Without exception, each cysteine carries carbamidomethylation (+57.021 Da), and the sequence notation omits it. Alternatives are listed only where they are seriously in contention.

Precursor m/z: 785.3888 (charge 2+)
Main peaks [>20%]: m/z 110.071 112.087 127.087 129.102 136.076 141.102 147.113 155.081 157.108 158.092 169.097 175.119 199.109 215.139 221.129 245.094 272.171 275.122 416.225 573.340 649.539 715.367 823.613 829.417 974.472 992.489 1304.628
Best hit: PAPGPGTYNLADSGPR (prob. 99%)
Modifications: none
Formula: C68H104N20O23
Share of listed intensity explained: 65%
Cleavages seen: 8 of 15
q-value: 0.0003
Source protein: Uncharacterized protein (CHLRE_09g415650v5, A0A2K3DFZ1)
Position in protein: 219-234
Protein's organism: Chlamydomonas reinhardtii
Measured neutral mass: 1568.763 Da
Order not shown by the fragments: P1-A2, G4-T7, L10-D12, S13-G14
Peak identities: 175.119 -> y1, 416.225 -> y4, 272.171 -> y2, 136.076 -> imm. Y, 155.081 -> PG internal, 169.097 -> b2, 992.489 -> y9, 127.087 -> PG-CO internal, 829.417 -> y8, 1304.628 -> y13, 158.092 -> y1-NH3, 974.472 -> y9-H2O, 157.108 -> y1-H2O, 715.367 -> y7, 141.102 -> a2, 112.087 -> imm. R-NH3

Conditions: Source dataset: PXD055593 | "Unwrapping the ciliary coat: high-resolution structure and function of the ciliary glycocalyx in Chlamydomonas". Biological source: Chlamydomonas reinhardtii. The study characterises the ciliary glycocalyx of Chlamydomonas reinhardtii, whose main component is the mucin-like glycoprotein FMG1B, using cryo-EM, cryo-ET and proteomics, and compares wild type with fmg1b and fmg1a-fmg1b mutants. The runs deposited here are in-source CID LC-MS/MS analyses of isolated cilia from the wild-type strain, used to identify N-glycosites of FMG1B. Conditions of this sample: strain: M32; genotype: wild type; material: isolated cilia. The enzyme used for digestion was trypsin. Setup: Q Exactive HF, HCD.